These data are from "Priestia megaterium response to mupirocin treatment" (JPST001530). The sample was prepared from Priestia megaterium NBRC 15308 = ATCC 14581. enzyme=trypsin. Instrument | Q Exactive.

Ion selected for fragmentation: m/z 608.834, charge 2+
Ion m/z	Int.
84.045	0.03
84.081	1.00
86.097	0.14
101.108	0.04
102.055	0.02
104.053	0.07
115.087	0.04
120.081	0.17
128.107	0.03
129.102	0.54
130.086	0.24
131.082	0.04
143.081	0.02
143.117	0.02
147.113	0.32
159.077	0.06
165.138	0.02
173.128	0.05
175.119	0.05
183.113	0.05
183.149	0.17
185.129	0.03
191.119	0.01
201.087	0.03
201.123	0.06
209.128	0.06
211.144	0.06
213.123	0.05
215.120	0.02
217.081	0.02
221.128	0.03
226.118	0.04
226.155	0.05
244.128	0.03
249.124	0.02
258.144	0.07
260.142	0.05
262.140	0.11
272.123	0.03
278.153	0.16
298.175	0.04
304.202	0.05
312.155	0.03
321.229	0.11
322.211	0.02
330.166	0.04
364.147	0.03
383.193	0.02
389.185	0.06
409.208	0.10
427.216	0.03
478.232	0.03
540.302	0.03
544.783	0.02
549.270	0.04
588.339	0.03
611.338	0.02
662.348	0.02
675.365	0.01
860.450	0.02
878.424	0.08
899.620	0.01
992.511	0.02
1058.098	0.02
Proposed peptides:
1. KPLSELAAEMK [99%]
Mods: none; Formula: C53H93N13O17S; Matched intensity: 68%; Cleavages seen: 8 of 10; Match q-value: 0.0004; Species: Priestia megaterium
Explained peaks:
  147.11 y_1
  278.15 y_2
  478.23 y_4
  549.27 y_5
  662.35 y_6
  878.42 y_8
  544.78 y_10 2+
  226.16 b_2
  129.10 y_1-H2O
  130.09 y_1-NH3
  260.14 y_2-H2O
  389.19 y_3-H2O
  209.13 b_2-NH3
  321.23 b_3-H2O
  322.21 b_3-NH3
  101.11 a_1
  272.12 AAE internal
  298.18 PLS internal
  312.16 LSE-H2O internal
  330.17 LSE internal
  427.22 PLSE internal
  540.30 PLSEL internal
  611.34 PLSELA internal
  84.05 imm E-H2O
  84.08 imm K-NH3
  86.10 imm L/I
  102.06 imm E
  104.05 imm M